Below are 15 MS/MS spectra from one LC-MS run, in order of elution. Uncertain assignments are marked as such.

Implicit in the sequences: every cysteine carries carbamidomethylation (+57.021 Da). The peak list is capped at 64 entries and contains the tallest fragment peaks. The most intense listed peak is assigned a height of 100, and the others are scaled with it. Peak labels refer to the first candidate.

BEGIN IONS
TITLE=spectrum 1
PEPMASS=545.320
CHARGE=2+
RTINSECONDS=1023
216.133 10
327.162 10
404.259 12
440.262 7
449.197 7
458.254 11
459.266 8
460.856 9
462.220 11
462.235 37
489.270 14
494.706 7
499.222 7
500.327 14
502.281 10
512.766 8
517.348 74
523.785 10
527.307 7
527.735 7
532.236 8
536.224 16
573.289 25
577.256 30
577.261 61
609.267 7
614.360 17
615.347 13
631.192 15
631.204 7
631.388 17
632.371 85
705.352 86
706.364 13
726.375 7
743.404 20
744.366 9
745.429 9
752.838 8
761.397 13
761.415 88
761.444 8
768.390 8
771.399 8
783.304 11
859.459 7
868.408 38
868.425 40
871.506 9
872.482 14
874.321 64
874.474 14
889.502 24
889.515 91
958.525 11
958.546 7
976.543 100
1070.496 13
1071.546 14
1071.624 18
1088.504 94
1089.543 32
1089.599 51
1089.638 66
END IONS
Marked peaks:
mz,ion
404.259,y3
517.348,y4
632.371,y5
761.415,y6
889.515,y7
976.543,y8
458.254,b4
573.289,b5
500.327,y4-NH3
614.360,y5-H2O
615.347,y5-NH3
743.404,y6-H2O
871.506,y7-H2O
872.482,y7-NH3
958.525,y8-H2O
Best candidate: ISKEN(deam)LKTR, probability 0.99

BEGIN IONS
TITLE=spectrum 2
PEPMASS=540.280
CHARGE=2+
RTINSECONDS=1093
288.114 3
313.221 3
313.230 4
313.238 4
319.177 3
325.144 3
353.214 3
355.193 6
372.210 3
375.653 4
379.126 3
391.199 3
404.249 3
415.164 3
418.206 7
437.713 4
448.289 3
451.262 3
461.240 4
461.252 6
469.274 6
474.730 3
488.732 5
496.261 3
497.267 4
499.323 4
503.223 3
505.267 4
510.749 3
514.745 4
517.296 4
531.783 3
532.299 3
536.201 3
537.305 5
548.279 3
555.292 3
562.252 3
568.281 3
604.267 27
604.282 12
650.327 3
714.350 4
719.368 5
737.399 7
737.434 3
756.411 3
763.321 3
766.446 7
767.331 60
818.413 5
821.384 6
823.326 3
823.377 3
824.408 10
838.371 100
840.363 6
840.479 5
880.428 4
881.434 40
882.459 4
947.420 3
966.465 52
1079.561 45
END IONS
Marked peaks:
mz,ion
418.206,y4
604.267,y6
767.331,y7
838.371,y8
966.465,y9
313.221,b3
375.653,y7-NH3^2
474.730,y9-H2O^2
Best candidate: LKAYGQ(deam)DAGR, probability 0.95

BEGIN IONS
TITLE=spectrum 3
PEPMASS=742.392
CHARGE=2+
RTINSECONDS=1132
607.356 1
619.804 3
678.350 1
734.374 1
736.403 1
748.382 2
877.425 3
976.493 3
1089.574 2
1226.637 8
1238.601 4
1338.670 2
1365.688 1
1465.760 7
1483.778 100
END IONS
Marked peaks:
mz,ion
748.382,y7
877.425,y8
976.493,y9
1089.574,y10
1226.637,y11
678.350,y12^2
607.356,b5
736.403,b6
1238.601,b11
619.804,b11^2
1483.778,precursor
Best candidate: KEHLVEATNTDVK, probability 0.75

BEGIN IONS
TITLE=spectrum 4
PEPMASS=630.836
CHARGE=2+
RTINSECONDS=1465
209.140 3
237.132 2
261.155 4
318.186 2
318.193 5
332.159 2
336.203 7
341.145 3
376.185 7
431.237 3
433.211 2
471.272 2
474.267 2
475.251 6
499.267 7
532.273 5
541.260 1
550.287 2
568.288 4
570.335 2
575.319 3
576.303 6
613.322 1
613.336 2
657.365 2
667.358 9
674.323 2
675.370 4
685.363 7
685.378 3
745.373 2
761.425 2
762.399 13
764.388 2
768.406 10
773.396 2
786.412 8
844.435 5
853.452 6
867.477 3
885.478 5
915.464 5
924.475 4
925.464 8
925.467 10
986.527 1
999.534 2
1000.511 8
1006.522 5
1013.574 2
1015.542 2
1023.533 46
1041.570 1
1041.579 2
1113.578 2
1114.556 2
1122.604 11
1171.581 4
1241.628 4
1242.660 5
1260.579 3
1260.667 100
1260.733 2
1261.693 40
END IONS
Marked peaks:
mz,ion
261.155,y2
376.185,y3
475.251,y4
576.303,y5
675.370,y6
762.399,y7
925.464,y8
237.132,b2
336.203,b3
499.267,b4
685.363,b6
786.412,b7
885.478,b8
1000.511,b9
1114.556,b10
657.365,y6-H2O
745.373,y7-NH3
1006.522,y9-H2O
318.193,b3-H2O
568.288,b5-H2O
667.358,b6-H2O
768.406,b7-H2O
867.477,b8-H2O
209.140,a2
471.272,a4
1260.667,precursor
Best candidate: HVVYSVTVN(deam)NK, probability 0.75; alternatively HVVYSVTVNN(deam)K, probability 0.20
These differ only in where the modification sits.

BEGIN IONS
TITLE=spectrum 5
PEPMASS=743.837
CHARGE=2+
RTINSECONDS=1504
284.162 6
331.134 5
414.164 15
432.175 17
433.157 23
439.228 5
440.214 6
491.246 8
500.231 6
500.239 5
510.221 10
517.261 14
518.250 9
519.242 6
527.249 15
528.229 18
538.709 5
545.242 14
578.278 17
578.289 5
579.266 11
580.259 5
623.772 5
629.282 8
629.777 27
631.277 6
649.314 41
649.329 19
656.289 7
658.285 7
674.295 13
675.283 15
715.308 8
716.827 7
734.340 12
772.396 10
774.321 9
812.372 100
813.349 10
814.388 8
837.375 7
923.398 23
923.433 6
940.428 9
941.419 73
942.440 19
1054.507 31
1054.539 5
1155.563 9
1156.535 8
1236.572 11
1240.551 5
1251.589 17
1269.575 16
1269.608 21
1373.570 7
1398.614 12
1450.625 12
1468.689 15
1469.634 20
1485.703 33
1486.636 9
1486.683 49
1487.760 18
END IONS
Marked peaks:
mz,ion
491.246,y4
578.278,y5
649.314,y6
812.372,y7
941.419,y8
1054.507,y9
1155.563,y10
1269.608,y11
1398.614,y12
432.175,b4
674.295,b6
837.375,b7
923.398,y8-H2O
519.242,y9-NH3^2
1251.589,y11-H2O
414.164,b4-H2O
527.249,b5-H2O
528.229,b5-NH3
656.289,b6-H2O
734.340,precursor-H2O^2
Best candidate: SENTLQ(deam)YASTNEK selected as M+1, probability 0.90

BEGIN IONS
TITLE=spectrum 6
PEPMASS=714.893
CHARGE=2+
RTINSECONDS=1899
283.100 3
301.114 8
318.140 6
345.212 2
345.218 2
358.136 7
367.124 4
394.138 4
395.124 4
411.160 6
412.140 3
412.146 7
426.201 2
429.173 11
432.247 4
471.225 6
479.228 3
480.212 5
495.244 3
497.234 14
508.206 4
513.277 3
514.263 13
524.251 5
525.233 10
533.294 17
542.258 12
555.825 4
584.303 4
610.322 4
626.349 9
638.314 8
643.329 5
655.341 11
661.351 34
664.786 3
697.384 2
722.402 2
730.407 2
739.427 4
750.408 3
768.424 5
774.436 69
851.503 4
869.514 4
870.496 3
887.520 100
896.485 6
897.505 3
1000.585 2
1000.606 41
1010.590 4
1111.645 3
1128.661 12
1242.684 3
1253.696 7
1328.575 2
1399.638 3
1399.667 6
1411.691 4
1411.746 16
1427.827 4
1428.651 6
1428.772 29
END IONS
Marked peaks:
mz,ion
345.212,y3
432.247,y4
533.294,y5
661.351,y6
774.436,y7
887.520,y8
1000.606,y9
1128.661,y10
301.114,b3
429.173,b4
542.258,b5
655.341,b6
768.424,b7
896.485,b8
869.514,y8-H2O
870.496,y8-NH3
1111.645,y10-NH3
555.825,y10-H2O^2
283.100,b3-H2O
411.160,b4-H2O
412.146,b4-NH3
524.251,b5-H2O
525.233,b5-NH3
638.314,b6-NH3
750.408,b7-H2O
514.263,a5
1428.772,precursor
358.136,int N(deam)NQ
Best candidate: AN(deam)NQIILQTSTPK, probability 0.80; alternatively ANN(deam)QIILQTSTPK, probability 0.15
These differ only in where the modification sits.

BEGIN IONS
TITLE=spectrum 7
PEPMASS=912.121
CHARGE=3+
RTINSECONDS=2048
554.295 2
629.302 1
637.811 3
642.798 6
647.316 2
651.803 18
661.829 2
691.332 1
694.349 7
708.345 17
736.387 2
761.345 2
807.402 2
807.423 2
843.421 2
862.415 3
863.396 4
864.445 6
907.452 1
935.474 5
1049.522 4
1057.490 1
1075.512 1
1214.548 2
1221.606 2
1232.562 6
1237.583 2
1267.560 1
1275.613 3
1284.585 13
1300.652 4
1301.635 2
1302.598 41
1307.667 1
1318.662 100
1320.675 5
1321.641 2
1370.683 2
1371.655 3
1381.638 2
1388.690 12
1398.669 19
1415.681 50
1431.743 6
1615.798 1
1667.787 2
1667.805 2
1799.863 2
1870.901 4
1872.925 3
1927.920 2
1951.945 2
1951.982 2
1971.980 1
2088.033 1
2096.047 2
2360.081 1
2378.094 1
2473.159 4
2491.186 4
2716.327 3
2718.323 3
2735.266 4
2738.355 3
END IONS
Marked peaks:
mz,ion
736.387,y6
807.423,y7
864.445,y8
935.474,y9
1049.522,y10
1221.606,y12
1318.662,y13
1431.743,y14
647.316,b6
862.415,b8
1302.598,b13
651.803,b13^2
1415.681,b14
708.345,b14^2
807.402,b16^2
1300.652,y13-H2O
1301.635,y13-NH3
629.302,b6-H2O
1214.548,b12-NH3
1284.585,b13-H2O
642.798,b13-H2O^2
1398.669,b14-NH3
1667.805,b17-NH3
2360.081,b24-NH3
2473.159,b25-NH3
554.295,int PTGNAI
Best candidate: AKTCSVNTPTGNAIPTANAGADYTIPK selected as M+1, probability 0.90

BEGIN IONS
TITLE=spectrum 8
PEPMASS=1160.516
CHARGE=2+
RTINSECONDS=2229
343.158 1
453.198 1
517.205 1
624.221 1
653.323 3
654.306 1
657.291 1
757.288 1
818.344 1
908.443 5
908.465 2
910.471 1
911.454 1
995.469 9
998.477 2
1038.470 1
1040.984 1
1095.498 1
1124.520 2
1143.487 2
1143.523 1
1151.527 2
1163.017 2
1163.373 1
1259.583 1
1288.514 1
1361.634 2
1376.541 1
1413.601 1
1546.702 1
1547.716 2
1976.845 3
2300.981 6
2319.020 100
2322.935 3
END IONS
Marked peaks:
mz,ion
653.323,y6
908.443,y9
995.469,y10
1259.583,y12
1546.702,y14
1976.845,y19
1038.470,y20^2
1095.498,y21^2
343.158,b3
1143.487,b11-H2O
1547.716,y14 13C
Best candidate: ENVGSGNN(deam)WTTYSPGTGSFNTK selected as M+1, probability 0.90

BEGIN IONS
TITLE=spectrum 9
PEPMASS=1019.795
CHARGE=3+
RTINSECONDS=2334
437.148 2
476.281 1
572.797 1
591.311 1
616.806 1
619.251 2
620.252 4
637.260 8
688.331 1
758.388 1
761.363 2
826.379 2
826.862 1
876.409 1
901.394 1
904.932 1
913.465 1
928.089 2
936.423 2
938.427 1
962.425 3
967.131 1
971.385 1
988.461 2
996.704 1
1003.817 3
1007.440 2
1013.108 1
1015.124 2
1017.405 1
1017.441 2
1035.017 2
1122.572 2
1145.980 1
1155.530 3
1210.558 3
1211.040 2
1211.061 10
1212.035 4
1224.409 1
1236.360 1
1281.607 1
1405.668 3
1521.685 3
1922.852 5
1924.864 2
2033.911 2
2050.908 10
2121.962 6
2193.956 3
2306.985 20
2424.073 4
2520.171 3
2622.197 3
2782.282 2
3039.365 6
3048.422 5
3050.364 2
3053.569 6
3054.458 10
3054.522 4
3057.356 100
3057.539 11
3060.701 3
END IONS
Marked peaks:
mz,ion
476.281,y4
591.311,y5
988.461,y9
572.797,y10^2
1405.668,y13
826.379,y15^2
1922.852,y18
2050.908,y19
2121.962,y20
1211.061,y23^2
2520.171,y24
437.148,b3
637.260,b5
936.423,b8
1007.440,b9
688.331,y6-H2O
2033.911,y19-NH3
1017.441,y19-NH3^2
1145.980,y22-NH3^2
619.251,b5-H2O
3057.356,precursor
Best candidate: FECTVIDAAQN(deam)GVMDSSSRPNADDSTLR, probability 0.35

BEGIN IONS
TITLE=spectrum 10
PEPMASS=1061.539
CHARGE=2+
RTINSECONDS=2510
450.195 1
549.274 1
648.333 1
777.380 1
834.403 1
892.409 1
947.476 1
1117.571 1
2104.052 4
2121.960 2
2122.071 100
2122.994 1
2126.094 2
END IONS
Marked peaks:
mz,ion
834.403,y8
947.476,y9
1117.571,y11
450.195,b4
549.274,b5
648.333,b6
777.380,b7
892.409,b8
2122.071,precursor
Best candidate: GTQYVVQ(deam)DLGIIKDDASNGK, probability 0.90

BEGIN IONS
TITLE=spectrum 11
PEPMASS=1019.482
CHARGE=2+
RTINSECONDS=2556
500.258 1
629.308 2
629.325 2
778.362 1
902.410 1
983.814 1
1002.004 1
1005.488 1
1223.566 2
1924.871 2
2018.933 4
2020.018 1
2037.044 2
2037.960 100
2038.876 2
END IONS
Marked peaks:
mz,ion
778.362,y7
1005.488,y9
1223.566,y11
1924.871,y17
500.258,b5
629.308,b6
902.410,b8
Best candidate: LPTSTEWSMLNN(deam)NSSVTR, probability 0.45; alternatively LPTSTEWSMLNNN(deam)SSVTR, probability 0.40
These differ only in where the modification sits.

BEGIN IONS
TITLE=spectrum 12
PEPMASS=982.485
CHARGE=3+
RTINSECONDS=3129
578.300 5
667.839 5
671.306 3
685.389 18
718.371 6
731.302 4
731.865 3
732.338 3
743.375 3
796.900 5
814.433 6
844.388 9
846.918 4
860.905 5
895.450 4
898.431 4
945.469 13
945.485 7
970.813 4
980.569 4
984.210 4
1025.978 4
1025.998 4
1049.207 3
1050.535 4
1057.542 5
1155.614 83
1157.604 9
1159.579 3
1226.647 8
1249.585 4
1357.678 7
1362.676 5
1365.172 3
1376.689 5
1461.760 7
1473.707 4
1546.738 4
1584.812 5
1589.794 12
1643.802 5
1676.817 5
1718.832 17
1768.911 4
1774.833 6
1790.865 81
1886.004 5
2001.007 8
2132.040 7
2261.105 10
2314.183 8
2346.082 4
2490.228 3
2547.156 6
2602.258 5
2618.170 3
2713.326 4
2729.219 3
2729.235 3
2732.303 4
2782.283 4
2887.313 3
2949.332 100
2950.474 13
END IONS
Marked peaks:
mz,ion
685.389,y6
814.433,y7
945.469,y8
1155.614,y10
578.300,y10^2
1226.647,y11
731.302,b7
844.388,b8
1249.585,b11
1362.676,b12
1461.760,b13
1589.794,b14
1718.832,b15
895.450,b16^2
Best candidate: FPDAEGNIKNYIVQEAPIMEPELQAK selected as M+1, probability 0.80; alternatively FPDAEGNIKNYIVQ(deam)EAPIMEPELQAK, probability 0.05
Either deamidation, or the instrument picked a heavier isotope.

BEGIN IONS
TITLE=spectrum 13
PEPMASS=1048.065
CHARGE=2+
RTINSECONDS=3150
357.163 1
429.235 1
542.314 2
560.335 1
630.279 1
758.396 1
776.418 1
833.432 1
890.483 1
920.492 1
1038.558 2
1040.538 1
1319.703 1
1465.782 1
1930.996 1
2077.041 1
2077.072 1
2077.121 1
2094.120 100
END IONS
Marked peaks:
mz,ion
560.335,y5
920.492,y8
1319.703,y12
776.418,b7
833.432,b8
758.396,b7-H2O
1930.996,b18-H2O
Best candidate: LTVFDISGKN(deam)VMTQNVTVK, probability 0.45; alternatively LTVFDISGKNVMTQ(deam)NVTVK, probability 0.05
These differ only in where the modification sits.

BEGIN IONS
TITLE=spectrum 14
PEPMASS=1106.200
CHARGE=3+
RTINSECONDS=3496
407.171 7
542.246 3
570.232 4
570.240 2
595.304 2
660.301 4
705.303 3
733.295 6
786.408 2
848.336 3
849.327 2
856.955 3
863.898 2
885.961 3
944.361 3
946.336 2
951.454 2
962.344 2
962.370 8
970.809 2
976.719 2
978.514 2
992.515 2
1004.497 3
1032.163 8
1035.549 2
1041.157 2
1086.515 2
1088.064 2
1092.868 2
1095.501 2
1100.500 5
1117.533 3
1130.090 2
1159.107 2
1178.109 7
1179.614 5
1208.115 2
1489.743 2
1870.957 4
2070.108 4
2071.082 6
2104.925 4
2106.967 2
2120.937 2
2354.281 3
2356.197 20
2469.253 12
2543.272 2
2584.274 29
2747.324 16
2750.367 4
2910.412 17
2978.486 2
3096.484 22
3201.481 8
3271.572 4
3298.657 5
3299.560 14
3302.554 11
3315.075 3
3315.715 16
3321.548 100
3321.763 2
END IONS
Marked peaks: none made
Best candidate: unknown

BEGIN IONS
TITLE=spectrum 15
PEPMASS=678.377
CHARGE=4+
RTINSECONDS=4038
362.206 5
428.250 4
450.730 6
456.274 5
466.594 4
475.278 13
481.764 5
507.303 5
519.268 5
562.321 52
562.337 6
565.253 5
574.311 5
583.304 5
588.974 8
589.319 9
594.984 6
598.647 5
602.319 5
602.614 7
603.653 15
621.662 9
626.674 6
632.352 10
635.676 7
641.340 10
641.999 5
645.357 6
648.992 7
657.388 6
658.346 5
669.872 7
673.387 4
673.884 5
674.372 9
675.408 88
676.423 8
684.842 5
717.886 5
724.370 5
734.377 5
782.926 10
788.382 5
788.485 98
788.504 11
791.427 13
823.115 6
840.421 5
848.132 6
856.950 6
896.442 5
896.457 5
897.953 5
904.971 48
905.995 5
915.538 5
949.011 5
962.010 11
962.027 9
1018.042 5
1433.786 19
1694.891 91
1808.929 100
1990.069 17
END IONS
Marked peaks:
mz,ion
362.206,y3
562.321,y5
675.408,y6
788.485,y7
674.372,b13^2
717.886,b14^2
791.427,b15^2
962.010,b18^2
657.388,y6-H2O
673.387,y12-H2O^2
896.457,b17-H2O^2
673.884,precursor-H2O^4
428.250,int KVEA
Best candidate: VKVEAIGEAHIQ(deam)ASFNNIIISLTNK, probability 0.55; alternatively VKVEAIGEAHIQASFNNIIISLTNK selected as M+1, probability 0.15
Either deamidation, or the instrument picked a heavier isotope.

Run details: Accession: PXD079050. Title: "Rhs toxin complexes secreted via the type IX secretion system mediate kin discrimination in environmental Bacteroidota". The material is from Chryseobacterium nematophagum. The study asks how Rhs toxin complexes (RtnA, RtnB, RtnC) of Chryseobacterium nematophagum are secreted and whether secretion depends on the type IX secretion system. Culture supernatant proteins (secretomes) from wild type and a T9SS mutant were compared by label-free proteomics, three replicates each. Experimental condition: material: culture supernatant (secreted proteins); genotype: wild type; time: overnight culture; extract: TCA precipitation. Digestion enzyme: trypsin. What were the spectra measured on? timsTOF HT.